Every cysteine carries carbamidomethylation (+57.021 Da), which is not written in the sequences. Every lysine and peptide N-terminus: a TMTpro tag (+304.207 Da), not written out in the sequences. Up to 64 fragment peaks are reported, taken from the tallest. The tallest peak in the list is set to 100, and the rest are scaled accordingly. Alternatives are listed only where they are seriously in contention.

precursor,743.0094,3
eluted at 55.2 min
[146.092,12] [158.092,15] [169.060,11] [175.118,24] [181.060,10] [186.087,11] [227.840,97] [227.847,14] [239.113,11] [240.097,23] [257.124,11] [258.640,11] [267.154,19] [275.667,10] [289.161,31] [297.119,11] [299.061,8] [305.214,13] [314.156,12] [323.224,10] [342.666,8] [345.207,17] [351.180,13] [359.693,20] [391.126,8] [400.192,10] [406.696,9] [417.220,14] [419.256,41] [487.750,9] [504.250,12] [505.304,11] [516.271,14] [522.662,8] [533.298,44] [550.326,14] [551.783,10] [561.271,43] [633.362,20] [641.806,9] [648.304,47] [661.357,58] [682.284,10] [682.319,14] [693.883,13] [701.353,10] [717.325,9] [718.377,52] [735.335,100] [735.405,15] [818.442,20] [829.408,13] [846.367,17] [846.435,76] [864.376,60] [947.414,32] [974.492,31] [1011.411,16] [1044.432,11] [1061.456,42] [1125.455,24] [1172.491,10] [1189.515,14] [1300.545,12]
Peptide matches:
- NNQGQQQNM[+15.9949]ESSGSQGGR (prob. 99%)
Formula: C78[13C]7H140N30[15N]2O36S | Calculated monoisotopic mass: 2226.0004 Da | Precursor error: +2.7 ppm | Intensity explained: 68% | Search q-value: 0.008 | Taxon: Homo sapiens | Neutral mass: 2226.006 Da | Specificity: one end was not made by the enzyme | Residues whose order the peaks leave open: none
Ions assigned:
- y8, 735.335
- b5, 846.435
- y9, 864.376
- b3, 661.357
- b4, 718.377
- y7, 648.304
- b2, 533.298
- y6, 561.271
- y11-CH4SO, 1061.456
- b1, 419.256
- y10-CH4SO, 947.414
- y3, 289.161
- b6, 974.492
- y11, 1125.455
- y1, 175.118
- a5, 818.442
- a3, 633.362
- y9-H2O, 846.367
- y10, 1011.411
- y1-NH3, 158.092
- b2-NH3, 516.271
- y12-CH4SO, 1189.515
- y4, 417.220
- b5-NH3, 829.408
- cleaved tag, 305.214
- y5, 504.250
- internal QQ, 257.124
- internal QG, 186.087
- a2, 505.304
- b4-NH3, 701.353
- y13-H2O^2, 682.284
- y4-NH3, 400.192
- y8-H2O, 717.325
- internal NM[+15.9949]E, 391.126

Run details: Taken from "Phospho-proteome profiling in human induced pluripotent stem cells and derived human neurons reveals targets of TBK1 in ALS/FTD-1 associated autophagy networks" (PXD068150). The sample under study is from Homo sapiens. Sample conditions: method: TMTpro 18-plex, Orbitrap HCD MS2. Proteins were subjected to digestion with trypsin. The fragmentation method was HCD.